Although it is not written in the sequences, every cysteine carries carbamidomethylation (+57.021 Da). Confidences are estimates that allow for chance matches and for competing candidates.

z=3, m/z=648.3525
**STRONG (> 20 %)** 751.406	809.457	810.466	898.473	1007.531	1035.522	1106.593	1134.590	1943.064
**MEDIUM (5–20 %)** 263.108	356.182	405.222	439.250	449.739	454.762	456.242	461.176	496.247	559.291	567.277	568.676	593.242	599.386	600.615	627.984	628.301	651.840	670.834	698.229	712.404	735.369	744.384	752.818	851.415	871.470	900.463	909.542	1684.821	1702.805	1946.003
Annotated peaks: 712.404 y7, 809.457 y8 +P, 454.762 y9 2+ +V, 567.277 b4, 751.406 b6 +IA, 898.473 b7 +F, 449.739 b7 2+, 1035.522 b8 +H, 1134.590 b9 +V, 651.840 b11 2+ +PA, 744.384 b13 2+ +GQ, 559.291 b9-NH3 2+, 735.369 b13-H2O 2+, 1007.531 a8, 1106.593 a9, 405.222 internal HVPA
Peptide matches:
  RLCHIAFHVPAGQPLAR (0.99)
PTMs: only the fixed ones
Chemical formula: C87H139N29O20S
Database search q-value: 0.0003
Species: Mus musculus
Precursor neutral mass: 1942.036 Da

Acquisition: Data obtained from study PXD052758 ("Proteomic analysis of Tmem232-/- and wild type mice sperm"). The material is from Mus musculus. Conditions of this sample: material: sperm from caudal epididymis; time: 8 weeks old; multiplexed genotypes: Tmem232 knockout and wild type. The proteins had been digested by trypsin. Acquisition was done on timsTOF Pro. Where isotope peaks gave a fragment's charge, it was converted to its singly charged m/z.